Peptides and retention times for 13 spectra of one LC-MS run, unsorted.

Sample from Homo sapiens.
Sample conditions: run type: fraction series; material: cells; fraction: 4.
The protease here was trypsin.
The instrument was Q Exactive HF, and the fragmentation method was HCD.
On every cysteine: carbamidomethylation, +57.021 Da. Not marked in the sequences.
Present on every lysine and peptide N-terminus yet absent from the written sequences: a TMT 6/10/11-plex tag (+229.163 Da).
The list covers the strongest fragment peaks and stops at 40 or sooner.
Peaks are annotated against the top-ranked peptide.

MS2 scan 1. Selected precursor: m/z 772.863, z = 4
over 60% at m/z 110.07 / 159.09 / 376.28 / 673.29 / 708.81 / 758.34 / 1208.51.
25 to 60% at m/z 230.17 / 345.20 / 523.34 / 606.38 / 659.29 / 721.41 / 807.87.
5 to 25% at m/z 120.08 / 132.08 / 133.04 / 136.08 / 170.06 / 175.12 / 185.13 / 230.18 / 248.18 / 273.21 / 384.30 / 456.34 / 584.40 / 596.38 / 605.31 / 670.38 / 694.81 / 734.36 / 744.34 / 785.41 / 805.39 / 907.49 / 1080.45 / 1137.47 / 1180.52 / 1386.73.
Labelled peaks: 673.29 is b10++, 708.81 is b11++, 110.07 is H immonium, 376.28 is y1+, 758.34 is b12++, 159.09 is W immonium, 1208.51 is b9+, 523.34 is y2+, 230.17 is tag ion, 606.38 is y3-CH4SO+, 721.41 is y4-CH4SO+, 807.87 is b13++, 345.20 is b1+, 136.08 is Y immonium, 120.08 is F immonium, 734.36 is b4+, 1080.45 is b7+, 907.49 is y5-CH4SO+, 133.04 is C(cam) immonium, 805.39 is b5+, 670.38 is y3+, 1137.47 is b8+, 785.41 is y4+, 1180.52 is a9+, 605.31 is b3+
Candidates:
1) DPYEACDGAHAVVICTEWDM(+15.99)FK (0.99)
Recorded at 105.3 min

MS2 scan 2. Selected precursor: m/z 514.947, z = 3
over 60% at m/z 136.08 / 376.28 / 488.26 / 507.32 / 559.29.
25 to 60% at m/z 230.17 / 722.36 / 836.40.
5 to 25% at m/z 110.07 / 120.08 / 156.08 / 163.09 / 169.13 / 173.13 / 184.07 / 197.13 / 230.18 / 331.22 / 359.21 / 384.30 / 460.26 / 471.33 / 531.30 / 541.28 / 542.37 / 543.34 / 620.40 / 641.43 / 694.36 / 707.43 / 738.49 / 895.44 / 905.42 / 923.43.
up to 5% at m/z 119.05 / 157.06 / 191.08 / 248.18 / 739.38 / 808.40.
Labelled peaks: 507.32 is y2+, 559.29 is b3+, 136.08 is Y immonium, 488.26 is b2+, 376.28 is y1+, 722.36 is b4+, 230.17 is tag ion, 836.40 is b5+, 359.21 is b1+, 531.30 is a3+, 694.36 is a4+, 460.26 is a2+, 905.42 is b6-H2O+, 620.40 is y3+, 923.43 is b6+, 707.43 is y4+, 331.22 is a1+, 895.44 is a6+, 541.28 is b3-H2O+, 808.40 is a5+
Candidates:
1) EEAYNSLMK (0.99)
Recorded at 59.9 min

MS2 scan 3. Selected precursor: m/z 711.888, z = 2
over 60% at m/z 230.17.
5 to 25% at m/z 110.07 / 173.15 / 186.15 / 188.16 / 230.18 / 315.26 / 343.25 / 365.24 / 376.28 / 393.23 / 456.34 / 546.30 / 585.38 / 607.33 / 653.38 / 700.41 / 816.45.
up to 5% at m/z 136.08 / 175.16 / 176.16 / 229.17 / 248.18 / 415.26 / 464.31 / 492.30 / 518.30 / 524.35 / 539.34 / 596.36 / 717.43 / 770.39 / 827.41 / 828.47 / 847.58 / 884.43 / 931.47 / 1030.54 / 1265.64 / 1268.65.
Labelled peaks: 230.17 is tag ion, 607.33 is b3+, 376.28 is y1+, 393.23 is b1+, 816.45 is y5+, 365.24 is a1+, 653.38 is y4+, 492.30 is b2+, 931.47 is y6+, 136.08 is Y immonium, 596.36 is y3+, 464.31 is a2+, 1030.54 is y7+, 539.34 is y2+, 827.41 is b5+, 884.43 is b6+, 770.39 is b4+
Candidates:
1) YVDYGGYK (0.99)
Recorded at 55.6 min

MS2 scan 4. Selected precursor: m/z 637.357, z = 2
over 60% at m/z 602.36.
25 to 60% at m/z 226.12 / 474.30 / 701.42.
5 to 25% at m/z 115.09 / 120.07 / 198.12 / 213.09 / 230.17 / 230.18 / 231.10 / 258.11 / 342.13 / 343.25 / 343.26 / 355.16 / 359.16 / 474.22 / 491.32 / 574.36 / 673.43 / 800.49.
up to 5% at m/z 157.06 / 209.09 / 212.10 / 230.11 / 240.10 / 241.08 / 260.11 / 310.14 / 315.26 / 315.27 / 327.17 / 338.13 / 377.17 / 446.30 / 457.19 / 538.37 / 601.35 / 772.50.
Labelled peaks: 602.36 is b3+, 226.12 is PQ internal, 701.42 is b4+, 474.30 is b2+, 673.43 is a4+, 355.16 is PQE internal, 574.36 is a3+, 198.12 is PQ-CO internal, 800.49 is b5+, 120.07 is y1+, 231.10 is y2-H2O+, 230.17 is tag ion, 359.16 is y3-H2O+, 343.25 is b1+, 258.11 is QE internal, 474.22 is y4+, 772.50 is a5+, 457.19 is y4-NH3+, 240.10 is QE-H2O internal, 446.30 is a2+, 260.11 is MQ internal, 230.11 is QE-CO internal, 377.17 is y3+, 315.26 is a1+
Candidates:
1) LMQVVPQET (0.99)
Recorded at 85.6 min

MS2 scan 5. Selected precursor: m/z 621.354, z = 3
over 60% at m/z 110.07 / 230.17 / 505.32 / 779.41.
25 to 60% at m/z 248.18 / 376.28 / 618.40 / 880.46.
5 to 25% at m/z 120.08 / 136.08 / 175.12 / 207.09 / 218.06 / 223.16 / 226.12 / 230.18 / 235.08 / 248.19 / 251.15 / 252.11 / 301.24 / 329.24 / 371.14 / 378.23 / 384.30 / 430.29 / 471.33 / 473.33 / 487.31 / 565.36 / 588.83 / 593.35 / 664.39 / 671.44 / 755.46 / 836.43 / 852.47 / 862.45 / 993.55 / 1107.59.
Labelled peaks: 110.07 is H immonium, 230.17 is tag ion, 779.41 is b5+, 505.32 is y2+, 618.40 is y3+, 376.28 is y1+, 880.46 is b6+, 593.35 is b3+, 329.24 is b1+, 664.39 is b4+, 430.29 is b2+, 301.24 is a1+, 1107.59 is b8+, 862.45 is b6-H2O+, 755.46 is y4+, 993.55 is b7+, 487.31 is y2-H2O+, 252.11 is NH internal, 136.08 is Y immonium, 223.16 is HL-CO internal, 251.15 is HL internal, 378.23 is y4++, 852.47 is a6+, 565.36 is a3+
Candidates:
1) VTYADTLNHLEK (0.99)
Recorded at 70.1 min

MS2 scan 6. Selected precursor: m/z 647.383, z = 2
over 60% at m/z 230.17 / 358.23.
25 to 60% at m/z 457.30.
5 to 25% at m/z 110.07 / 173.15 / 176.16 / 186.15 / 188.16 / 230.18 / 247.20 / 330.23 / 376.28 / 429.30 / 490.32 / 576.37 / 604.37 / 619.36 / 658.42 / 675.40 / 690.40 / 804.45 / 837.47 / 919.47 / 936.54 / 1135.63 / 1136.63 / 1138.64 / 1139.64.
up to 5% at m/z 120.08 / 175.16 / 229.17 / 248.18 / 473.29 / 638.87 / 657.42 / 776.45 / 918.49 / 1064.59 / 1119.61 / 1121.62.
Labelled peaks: 230.17 is tag ion, 358.23 is b1+, 457.30 is b2+, 330.23 is a1+, 604.37 is b3+, 490.32 is y2+, 837.47 is y5+, 690.40 is y4+, 376.28 is y1+, 675.40 is b4+, 619.36 is y3+, 936.54 is y6+, 429.30 is a2+, 804.45 is b5+, 576.37 is a3+, 918.49 is b6+, 473.29 is y2-NH3+, 638.87 is precursor-NH3++, 120.08 is F immonium, 776.45 is a5+
Candidates:
1) QVFAENK (0.99)
Recorded at 39.9 min

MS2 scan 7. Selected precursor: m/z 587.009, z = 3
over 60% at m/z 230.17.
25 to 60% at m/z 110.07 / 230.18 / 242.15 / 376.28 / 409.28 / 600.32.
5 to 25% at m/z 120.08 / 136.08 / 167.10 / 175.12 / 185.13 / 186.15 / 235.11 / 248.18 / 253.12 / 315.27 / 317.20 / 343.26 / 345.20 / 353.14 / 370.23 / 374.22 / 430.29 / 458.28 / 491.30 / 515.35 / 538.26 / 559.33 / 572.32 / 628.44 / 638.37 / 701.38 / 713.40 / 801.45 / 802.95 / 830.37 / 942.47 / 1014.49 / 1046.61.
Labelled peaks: 230.17 is tag ion, 376.28 is y1+, 409.28 is y5++, 600.32 is b4+, 942.47 is b8+, 374.22 is b2+, 317.20 is b1+, 515.35 is y2-NH3+, 1046.61 is y8+, 628.44 is y3-NH3+, 572.32 is a4+, 713.40 is b5+
Candidates:
1) SGPELGGDATIRK (0.99)
Recorded at 41.1 min

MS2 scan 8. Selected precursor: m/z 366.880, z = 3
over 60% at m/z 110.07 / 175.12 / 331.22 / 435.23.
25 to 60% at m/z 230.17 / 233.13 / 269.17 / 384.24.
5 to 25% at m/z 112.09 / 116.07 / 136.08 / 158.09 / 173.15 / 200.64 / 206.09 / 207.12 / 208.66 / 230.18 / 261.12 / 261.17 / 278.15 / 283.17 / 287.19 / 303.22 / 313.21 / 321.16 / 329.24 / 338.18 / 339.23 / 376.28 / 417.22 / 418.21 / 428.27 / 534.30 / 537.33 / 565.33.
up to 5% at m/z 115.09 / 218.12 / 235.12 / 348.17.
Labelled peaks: 331.22 is b1+, 110.07 is H immonium, 175.12 is y1+, 435.23 is y3+, 230.17 is tag ion, 233.13 is PY-CO internal, 565.33 is b3+, 537.33 is a3+, 136.08 is Y immonium, 321.16 is y2-NH3+, 158.09 is y1-NH3+, 418.21 is y3-NH3+, 338.18 is y2+, 303.22 is a1+, 534.30 is y4+, 207.12 is PH-CO internal, 283.17 is b3++, 261.12 is PY internal, 428.27 is b2+, 112.09 is R-NH3 immonium, 417.22 is y3-H2O+, 218.12 is y3++, 235.12 is PH internal
Candidates:
1) TPHVPYR (0.99)
Recorded at 19.2 min

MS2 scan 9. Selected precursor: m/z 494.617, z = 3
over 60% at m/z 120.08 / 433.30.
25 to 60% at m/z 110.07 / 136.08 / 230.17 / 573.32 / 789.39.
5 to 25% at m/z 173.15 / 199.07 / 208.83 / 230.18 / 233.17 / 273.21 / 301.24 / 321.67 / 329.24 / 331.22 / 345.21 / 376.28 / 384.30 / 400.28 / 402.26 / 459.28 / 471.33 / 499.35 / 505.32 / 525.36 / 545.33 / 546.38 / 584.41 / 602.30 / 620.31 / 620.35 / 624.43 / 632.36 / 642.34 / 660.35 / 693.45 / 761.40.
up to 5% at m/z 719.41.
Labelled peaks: 433.30 is y2+, 120.08 is F immonium, 230.17 is tag ion, 789.39 is b6+, 573.32 is b4+, 546.38 is y3+, 660.35 is b5+, 376.28 is y1+, 761.40 is a6+, 459.28 is b3+, 642.34 is b5-H2O+, 632.36 is a5+, 693.45 is y4+, 402.26 is b2+, 331.22 is b1+, 545.33 is a4+
Candidates:
1) TAGNSEFLGK (0.99)
Recorded at 52.5 min

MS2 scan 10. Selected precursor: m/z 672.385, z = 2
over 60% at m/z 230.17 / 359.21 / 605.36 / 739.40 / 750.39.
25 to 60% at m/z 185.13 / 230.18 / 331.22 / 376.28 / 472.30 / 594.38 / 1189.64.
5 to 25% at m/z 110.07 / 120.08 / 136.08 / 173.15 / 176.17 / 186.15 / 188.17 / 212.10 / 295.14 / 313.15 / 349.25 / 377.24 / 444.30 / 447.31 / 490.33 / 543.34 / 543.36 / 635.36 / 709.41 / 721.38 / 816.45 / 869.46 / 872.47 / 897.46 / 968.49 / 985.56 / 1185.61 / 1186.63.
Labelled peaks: 230.17 is tag ion, 750.39 is b4+, 359.21 is b1+, 472.30 is b2+, 594.38 is y3+, 331.22 is a1+, 376.28 is y1+, 447.31 is y2+, 897.46 is b5+, 709.41 is y4+, 444.30 is a2+, 635.36 is b3+, 872.47 is y5+, 120.08 is F immonium, 985.56 is y6+, 136.08 is Y immonium, 968.49 is b6+, 869.46 is a5+
Candidates:
1) ELYDFAK (0.99)
Recorded at 77.1 min

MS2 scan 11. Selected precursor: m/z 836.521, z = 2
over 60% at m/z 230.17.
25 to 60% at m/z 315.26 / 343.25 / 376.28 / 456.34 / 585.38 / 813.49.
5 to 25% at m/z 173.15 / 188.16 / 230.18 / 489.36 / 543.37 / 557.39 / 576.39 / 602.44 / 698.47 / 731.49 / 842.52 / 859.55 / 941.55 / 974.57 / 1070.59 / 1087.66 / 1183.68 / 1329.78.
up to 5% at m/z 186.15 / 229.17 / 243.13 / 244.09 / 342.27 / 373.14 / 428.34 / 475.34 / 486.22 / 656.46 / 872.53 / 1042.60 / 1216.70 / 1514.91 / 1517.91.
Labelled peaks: 230.17 is tag ion, 376.28 is y1+, 343.25 is b1+, 585.38 is b3+, 315.26 is a1+, 813.49 is b5+, 456.34 is b2+, 1070.59 is b7+, 489.36 is y2+, 602.44 is y3+, 941.55 is b6+, 859.55 is y5+, 1183.68 is b8+, 698.47 is b4+, 974.57 is y6+, 557.39 is a3+, 731.49 is y4+, 842.52 is y5-NH3+, 1087.66 is y7+, 1329.78 is y9+, 243.13 is LE internal, 244.09 is DQ internal, 1042.60 is a7+, 486.22 is ELDQ internal, 428.34 is a2+, 373.14 is DQE internal, 1216.70 is y8+
Candidates:
1) ILELDQELIK (0.99)
Probably mixed in: LISLTDENALSGNEELTVK (3+), giving 475.34 is y2+, 543.37 is b3+, 576.39 is y3+, 656.46 is b4+, 872.53 is b6+
Recorded at 120.5 min

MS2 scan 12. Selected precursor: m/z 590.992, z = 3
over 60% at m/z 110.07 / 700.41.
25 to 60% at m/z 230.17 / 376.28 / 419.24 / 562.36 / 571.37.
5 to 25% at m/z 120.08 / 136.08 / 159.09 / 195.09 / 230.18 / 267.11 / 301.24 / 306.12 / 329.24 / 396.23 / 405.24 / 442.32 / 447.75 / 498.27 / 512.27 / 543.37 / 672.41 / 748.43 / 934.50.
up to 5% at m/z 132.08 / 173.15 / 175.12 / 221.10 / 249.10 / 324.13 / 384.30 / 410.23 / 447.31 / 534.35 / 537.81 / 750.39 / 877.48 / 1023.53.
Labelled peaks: 110.07 is H immonium, 700.41 is b4+, 376.28 is y1+, 230.17 is tag ion, 571.37 is b3+, 562.36 is y2+, 419.24 is b5++, 159.09 is W immonium, 329.24 is b1+, 442.32 is b2+, 672.41 is a4+, 447.75 is b6++, 748.43 is y3+, 934.50 is y5+, 301.24 is a1+, 543.37 is a3+, 512.27 is b7++, 195.09 is HG internal, 267.11 is EH internal, 306.12 is EHG-H2O internal, 249.10 is EH-H2O internal, 324.13 is EHG internal, 877.48 is y4+, 410.23 is b5-H2O++, 1023.53 is b7+
Candidates:
1) VLEEHGEWWK (0.99)
Recorded at 79.5 min

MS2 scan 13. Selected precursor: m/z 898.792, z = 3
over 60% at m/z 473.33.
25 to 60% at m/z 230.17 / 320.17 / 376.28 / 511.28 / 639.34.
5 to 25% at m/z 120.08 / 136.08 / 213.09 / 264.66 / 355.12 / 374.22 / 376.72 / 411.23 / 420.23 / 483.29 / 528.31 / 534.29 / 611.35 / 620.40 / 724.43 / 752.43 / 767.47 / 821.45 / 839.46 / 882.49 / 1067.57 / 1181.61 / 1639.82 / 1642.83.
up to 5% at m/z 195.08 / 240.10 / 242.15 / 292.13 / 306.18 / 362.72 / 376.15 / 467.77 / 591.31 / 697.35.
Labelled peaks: 473.33 is y2+, 639.34 is b4+, 320.17 is b4++, 230.17 is tag ion, 511.28 is b3+, 376.28 is y1+, 752.43 is b5+, 213.09 is PD internal, 620.40 is y3+, 1067.57 is b8+, 136.08 is Y immonium, 411.23 is b6-H2O++, 767.47 is y4+, 420.23 is b6++, 120.08 is F immonium, 483.29 is a3+, 1181.61 is b9+, 839.46 is b6+, 534.29 is b8++, 376.72 is b5++, 611.35 is a4+, 882.49 is y5+, 374.22 is b2+, 724.43 is a5+, 821.45 is b6-H2O+, 292.13 is YQ internal, 697.35 is b11++, 591.31 is b9++, 467.77 is b7-H2O++, 376.15 is PDY internal
Candidates:
1) GSHQISLDNPDYQQDFFPK (0.99)
Recorded at 89.0 min